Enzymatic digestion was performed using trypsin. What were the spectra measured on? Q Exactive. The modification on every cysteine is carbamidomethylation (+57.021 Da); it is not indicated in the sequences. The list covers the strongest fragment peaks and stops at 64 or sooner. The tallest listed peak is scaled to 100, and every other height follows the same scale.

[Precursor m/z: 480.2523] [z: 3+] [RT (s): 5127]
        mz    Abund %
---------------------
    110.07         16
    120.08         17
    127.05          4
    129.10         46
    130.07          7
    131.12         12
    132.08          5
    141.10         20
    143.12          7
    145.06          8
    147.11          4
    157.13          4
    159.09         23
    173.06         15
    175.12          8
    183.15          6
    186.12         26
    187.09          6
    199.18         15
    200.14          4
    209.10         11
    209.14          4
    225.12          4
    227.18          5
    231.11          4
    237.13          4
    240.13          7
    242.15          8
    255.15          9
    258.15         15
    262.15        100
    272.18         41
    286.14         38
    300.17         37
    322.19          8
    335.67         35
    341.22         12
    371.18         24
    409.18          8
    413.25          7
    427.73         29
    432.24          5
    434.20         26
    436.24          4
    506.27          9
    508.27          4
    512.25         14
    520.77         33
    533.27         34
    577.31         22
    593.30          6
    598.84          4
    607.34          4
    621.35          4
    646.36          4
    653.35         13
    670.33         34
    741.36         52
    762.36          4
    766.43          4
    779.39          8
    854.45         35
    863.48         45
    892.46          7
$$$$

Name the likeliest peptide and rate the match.
DGLLWLAHVGDSR (near certain, 99%)

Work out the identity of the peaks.
mz,ion
110.07,immonium H
145.06,a2
159.09,immonium W
173.06,b2
175.12,y1
199.18,internal-LL-CO
209.10,internal-AH
209.14,internal-HV-CO
227.18,internal-LL
237.13,internal-HV
258.15,a3
262.15,y2
272.18,internal-LW-CO
286.14,b3
300.17,internal-LW
322.19,internal-LAH
335.67,y6²⁺
371.18,y7²⁺
409.18,internal-HVGD
413.25,internal-LLW
427.73,y8²⁺
434.20,y4
508.27,internal-WLAH
512.25,y9-NH3²⁺
520.77,y9²⁺
533.27,y5
577.31,y10²⁺
670.33,y6
741.36,y7
854.45,y8

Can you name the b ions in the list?
b2 and b3.

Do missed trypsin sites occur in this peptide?
Zero.

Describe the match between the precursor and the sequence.
-1.0 ppm, based on a calculated m/z of 480.2528.

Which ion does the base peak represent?
m/z 262.15 = y2; the last 2 residues (SR), charge 1+.